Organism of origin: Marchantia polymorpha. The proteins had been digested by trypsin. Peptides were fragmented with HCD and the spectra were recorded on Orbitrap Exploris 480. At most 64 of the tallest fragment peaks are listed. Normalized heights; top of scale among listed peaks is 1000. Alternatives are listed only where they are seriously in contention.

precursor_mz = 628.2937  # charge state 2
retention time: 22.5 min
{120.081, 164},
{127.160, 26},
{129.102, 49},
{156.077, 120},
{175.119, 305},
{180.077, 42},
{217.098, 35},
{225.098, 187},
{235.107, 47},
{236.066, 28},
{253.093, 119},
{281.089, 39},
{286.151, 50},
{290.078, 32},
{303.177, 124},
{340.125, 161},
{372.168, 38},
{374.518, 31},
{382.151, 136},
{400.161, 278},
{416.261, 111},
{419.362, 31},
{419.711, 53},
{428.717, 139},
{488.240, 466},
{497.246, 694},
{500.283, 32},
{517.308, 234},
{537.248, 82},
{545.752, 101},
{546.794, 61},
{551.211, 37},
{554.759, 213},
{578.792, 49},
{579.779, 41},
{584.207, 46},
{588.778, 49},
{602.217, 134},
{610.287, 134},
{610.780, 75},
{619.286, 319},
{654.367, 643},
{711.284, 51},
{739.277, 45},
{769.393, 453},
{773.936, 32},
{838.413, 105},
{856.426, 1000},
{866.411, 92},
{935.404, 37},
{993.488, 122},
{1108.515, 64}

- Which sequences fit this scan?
  FDHSDHTLQR (very high)

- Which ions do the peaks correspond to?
    175.119 y1+
  303.177 y2+
  416.261 y3+
  517.308 y4+
  654.367 y5+
  769.393 y6+
  856.426 y7+
  428.717 y7++
  993.488 y8+
  497.246 y8++
  1108.515 y9+
  554.759 y9++
  400.161 b3+
  602.217 b5+
  739.277 b6+
  286.151 y2-NH3+
  500.283 y4-NH3+
  838.413 y7-H2O+
  419.711 y7-H2O++
  488.240 y8-H2O++
  545.752 y9-H2O++
  382.151 b3-H2O+
  584.207 b5-H2O+
  935.404 b8-H2O+
  235.107 a2+
  372.168 a3+
  711.284 a6+
  619.286 precursor-H2O++
  225.098 int(HS)
  253.093 int(DH)
  340.125 int(DHS)
  120.081 imm. F